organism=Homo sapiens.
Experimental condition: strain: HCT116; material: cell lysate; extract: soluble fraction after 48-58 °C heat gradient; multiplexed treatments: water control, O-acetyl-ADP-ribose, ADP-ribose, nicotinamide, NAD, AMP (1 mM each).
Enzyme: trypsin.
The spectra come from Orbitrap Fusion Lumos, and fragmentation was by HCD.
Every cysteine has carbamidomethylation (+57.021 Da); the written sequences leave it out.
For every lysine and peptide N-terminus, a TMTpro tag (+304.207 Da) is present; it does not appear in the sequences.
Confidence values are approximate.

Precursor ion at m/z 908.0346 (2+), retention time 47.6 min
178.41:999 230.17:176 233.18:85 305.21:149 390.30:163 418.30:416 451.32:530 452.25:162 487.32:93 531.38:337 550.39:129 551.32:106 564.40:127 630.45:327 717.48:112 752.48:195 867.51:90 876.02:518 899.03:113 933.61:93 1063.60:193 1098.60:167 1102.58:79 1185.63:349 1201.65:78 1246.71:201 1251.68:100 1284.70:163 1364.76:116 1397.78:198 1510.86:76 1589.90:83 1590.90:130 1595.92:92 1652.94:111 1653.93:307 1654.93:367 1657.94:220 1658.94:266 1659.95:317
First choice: LLVSGSSDSTLK - 0.90
Mods: only the fixed ones | Precursor mass error: -5.5 ppm | Intensity explained: 45% | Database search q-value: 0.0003 | Protein match: Notchless protein homolog 1 (NLE1, Q9NVX2) | Precursor neutral mass: 1814.055 Da | Order not fixed by the main ion series: G5-S7, S9-T10
Peak identities: 305.21 = whole tag; 390.30 = a1; 418.30 = b1; 451.32 = y1; 531.38 = b2; 564.40 = y2; 630.45 = b3; 717.48 = b4; 752.48 = y4; 867.51 = y5; 899.03 = p-H2O++; 1063.60 = b8; 1098.60 = y8; 1185.63 = y9; 1251.68 = b10; 1284.70 = y10; 1364.76 = b11; 1397.78 = y11